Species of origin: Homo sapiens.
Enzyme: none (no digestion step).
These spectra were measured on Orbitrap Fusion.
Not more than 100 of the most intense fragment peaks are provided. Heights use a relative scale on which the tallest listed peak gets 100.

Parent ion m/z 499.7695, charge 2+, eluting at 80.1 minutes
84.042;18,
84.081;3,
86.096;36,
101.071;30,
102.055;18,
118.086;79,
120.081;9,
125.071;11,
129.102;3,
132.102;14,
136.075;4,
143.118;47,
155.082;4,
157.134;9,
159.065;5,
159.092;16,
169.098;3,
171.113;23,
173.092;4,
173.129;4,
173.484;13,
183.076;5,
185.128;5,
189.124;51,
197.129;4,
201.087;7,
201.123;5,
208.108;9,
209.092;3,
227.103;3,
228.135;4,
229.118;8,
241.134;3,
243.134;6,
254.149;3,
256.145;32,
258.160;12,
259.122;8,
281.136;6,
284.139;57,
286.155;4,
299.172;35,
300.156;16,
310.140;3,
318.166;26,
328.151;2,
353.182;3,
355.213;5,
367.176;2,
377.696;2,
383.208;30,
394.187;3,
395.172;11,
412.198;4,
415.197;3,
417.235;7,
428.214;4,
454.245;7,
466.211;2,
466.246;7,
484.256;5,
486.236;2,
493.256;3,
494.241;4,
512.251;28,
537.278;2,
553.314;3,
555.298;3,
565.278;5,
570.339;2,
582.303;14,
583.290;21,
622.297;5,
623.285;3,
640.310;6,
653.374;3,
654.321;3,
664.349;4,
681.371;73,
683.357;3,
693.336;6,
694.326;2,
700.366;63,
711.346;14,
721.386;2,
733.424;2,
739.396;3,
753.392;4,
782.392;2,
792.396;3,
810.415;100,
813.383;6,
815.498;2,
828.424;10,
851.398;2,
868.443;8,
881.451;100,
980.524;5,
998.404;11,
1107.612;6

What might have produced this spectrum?
AVQPWVEAV (confidence 99%)

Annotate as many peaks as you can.
| m/z | ion |
|---|---|
| 101.07 | imm Q |
| 102.06 | imm E |
| 118.09 | y1 |
| 143.12 | a2 |
| 159.09 | imm W |
| 171.11 | b2 |
| 173.09 | internal EA-CO |
| 183.08 | internal EA-H2O |
| 189.12 | y2 |
| 201.09 | internal EA |
| 201.12 | internal VE-CO |
| 228.14 | internal VQ |
| 229.12 | internal VE |
| 256.15 | internal PW-CO |
| 258.16 | internal WV-CO |
| 284.14 | internal PW |
| 286.16 | internal WV |
| 299.17 | b3 |
| 300.16 | y3-H2O |
| 318.17 | y3 |
| 383.21 | internal PWV |
| 412.20 | internal QPW |
| 415.20 | internal WVE |
| 417.24 | y4 |
| 486.24 | internal WVEA |
| 512.25 | internal PWVE |
| 565.28 | b5-NH3 |
| 582.30 | b5 |
| 583.29 | internal PWVEA |
| 653.37 | a6 |
| 664.35 | b6-NH3 |
| 681.37 | b6 |
| 700.37 | y6 |
| 810.42 | b7 |
| 828.42 | y7 |
| 881.45 | b8 |